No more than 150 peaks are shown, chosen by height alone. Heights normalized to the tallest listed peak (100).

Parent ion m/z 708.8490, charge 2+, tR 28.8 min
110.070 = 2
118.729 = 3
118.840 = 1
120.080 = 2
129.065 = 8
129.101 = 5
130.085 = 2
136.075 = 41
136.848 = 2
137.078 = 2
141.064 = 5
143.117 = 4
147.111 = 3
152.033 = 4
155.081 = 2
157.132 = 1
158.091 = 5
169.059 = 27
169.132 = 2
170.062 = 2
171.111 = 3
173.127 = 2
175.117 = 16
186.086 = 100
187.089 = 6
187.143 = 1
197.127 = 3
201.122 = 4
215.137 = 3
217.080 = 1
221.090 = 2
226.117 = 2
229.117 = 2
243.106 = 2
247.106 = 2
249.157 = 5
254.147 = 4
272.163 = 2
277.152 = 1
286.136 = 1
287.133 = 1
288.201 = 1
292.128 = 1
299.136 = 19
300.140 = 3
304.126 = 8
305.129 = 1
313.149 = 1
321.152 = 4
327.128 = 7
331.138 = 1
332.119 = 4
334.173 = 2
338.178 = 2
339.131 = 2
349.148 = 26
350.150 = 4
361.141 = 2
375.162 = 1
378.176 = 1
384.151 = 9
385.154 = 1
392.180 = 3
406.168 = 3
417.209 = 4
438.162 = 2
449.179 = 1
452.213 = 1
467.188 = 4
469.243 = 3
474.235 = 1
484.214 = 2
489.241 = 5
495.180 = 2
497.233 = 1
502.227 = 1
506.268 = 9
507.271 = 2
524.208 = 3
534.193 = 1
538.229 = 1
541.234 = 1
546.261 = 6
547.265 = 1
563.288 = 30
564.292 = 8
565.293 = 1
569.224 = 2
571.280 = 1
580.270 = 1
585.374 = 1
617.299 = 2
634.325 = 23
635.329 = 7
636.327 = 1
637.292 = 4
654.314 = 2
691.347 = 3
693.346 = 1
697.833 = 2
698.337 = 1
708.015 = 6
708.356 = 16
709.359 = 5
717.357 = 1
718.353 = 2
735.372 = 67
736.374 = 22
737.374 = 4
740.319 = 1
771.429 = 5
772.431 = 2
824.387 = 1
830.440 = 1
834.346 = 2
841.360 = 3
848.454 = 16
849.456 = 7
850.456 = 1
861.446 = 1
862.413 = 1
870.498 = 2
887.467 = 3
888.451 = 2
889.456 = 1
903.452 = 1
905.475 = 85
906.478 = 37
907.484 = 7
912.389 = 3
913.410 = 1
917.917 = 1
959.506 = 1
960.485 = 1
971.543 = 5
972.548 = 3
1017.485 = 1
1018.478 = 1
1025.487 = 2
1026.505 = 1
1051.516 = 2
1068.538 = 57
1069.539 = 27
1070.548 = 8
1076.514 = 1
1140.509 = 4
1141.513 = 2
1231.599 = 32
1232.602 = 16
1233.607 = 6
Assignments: y1 +R = 175.117 | y2 +Y = 338.178 | y4 +PA = 506.268 | y5 +G = 563.288 | y6 +A = 634.325 | y7 +T = 735.372 | y8 +I = 848.454 | y9 +G = 905.475 | y10 +Y = 1068.538 | y11 +Y = 1231.599 | b2 +GQ = 186.086 | b3 +Y = 349.148 | y4-NH3 = 489.241 | y5-NH3 = 546.261 | y6-NH3 = 617.299 | y7-H2O = 717.357 | y8-H2O = 830.440 | y9-H2O = 887.467 | y9-NH3 = 888.451 | y10-NH3 = 1051.516 | b2-NH3 = 169.059 | b3-H2O = 331.138 | b3-NH3 = 332.119 | b4-NH3 = 495.180 | a2 = 158.091 | a3 = 321.152 | internal-AG = 129.065 | internal-GI-CO = 143.117 | internal-GP = 155.081 | internal-GI = 171.111 | internal-IT-CO = 187.143 | internal-IT-H2O = 197.127 | internal-IT = 215.137 | internal-YG = 221.090 | internal-AGP = 226.117 | internal-QY = 292.128 | internal-YY-CO = 299.136 | internal-YY = 327.128 | internal-YGI = 334.173 | internal-YYG = 384.151 | internal-YYGI = 497.233 | immonium Y = 136.075 | immonium Y 13C = 137.078 | b2-NH3 13C = 170.062 | b2 13C = 187.089 | internal-YY-CO 13C = 300.140 | b3 13C = 350.150 | internal-YYG 13C = 385.154 | y4 13C = 507.271 | y5-NH3 13C = 547.265 | y5 13C = 564.292 | y5 13C2 = 565.293 | y6 13C = 635.329 | y6 13C2 = 636.327 | y7 13C = 736.374 | y7 13C2 = 737.374 | y8 13C = 849.456 | y8 13C2 = 850.456 | y9-NH3 13C = 889.456 | y9 13C = 906.478 | y9 13C2 = 907.484 | y10 13C = 1069.539 | y10 13C2 = 1070.548 | y11 13C = 1232.602 | y11 13C2 = 1233.607
Peptide matches:
  GQYYGITAGPAYR (prob. 0.99)
Modifications: none; Precursor error: +0.1 ppm; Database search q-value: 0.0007

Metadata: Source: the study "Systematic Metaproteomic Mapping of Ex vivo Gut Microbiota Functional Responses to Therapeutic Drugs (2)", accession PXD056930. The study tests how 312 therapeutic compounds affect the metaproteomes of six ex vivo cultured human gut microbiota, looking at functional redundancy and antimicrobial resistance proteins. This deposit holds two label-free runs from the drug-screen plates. Digest: trypsin. Measured on Orbitrap Exploris 480 (HCD).